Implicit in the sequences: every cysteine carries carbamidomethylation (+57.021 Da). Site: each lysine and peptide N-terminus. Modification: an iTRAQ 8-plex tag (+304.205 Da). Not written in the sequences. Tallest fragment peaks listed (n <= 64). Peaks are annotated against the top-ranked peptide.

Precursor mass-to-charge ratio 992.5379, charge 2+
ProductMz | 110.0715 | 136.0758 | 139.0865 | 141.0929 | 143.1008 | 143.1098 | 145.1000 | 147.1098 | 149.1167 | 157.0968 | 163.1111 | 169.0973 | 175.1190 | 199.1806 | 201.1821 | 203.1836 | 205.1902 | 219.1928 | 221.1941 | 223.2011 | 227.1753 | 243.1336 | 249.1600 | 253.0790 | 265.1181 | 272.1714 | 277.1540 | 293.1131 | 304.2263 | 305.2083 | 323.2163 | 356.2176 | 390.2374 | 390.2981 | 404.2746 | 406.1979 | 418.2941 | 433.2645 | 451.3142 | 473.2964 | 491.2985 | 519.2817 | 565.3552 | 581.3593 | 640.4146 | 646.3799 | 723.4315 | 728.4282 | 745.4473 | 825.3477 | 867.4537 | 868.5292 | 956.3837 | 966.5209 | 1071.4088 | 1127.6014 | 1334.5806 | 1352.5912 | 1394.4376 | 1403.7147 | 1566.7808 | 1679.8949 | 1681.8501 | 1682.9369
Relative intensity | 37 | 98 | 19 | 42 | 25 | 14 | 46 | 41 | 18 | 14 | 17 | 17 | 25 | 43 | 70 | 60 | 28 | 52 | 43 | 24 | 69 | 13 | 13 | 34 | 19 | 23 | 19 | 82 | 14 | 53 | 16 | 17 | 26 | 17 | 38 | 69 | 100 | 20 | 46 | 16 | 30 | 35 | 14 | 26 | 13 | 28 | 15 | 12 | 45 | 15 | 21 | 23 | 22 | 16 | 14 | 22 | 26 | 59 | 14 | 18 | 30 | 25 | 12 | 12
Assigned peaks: imm(Y) 136.0758, y1 175.1190, y2 272.1714, a1 390.2981, b1 418.2941, b2 581.3593, y6 640.4146, b3 728.4282, y8 868.5292, y9-NH3 966.5209, y11 1127.6014, y13 1403.7147, y14 1566.7808
Call: LYFEGSDVEVAVVPR 99%
Molecular formula: C84[13C]7H142N21[15N]O27
Calculated monoisotopic mass: 1983.0620 Da
Precursor error: -0.4 ppm
Share of listed intensity explained: 21%
Backbone bonds with an ion: 8 of 14
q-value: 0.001
Source protein: phospholipase D (C7M84_015760, A0A3R7Q1R0)

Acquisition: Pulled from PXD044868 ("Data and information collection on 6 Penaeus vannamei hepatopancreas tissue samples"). Taxonomy: Penaeus vannamei. Sample conditions: material: hepatopancreas; treatment: white spot syndrome virus infection; time: 12 h post infection. Enzymatic digestion was performed using trypsin. The data come from Q Exactive HF.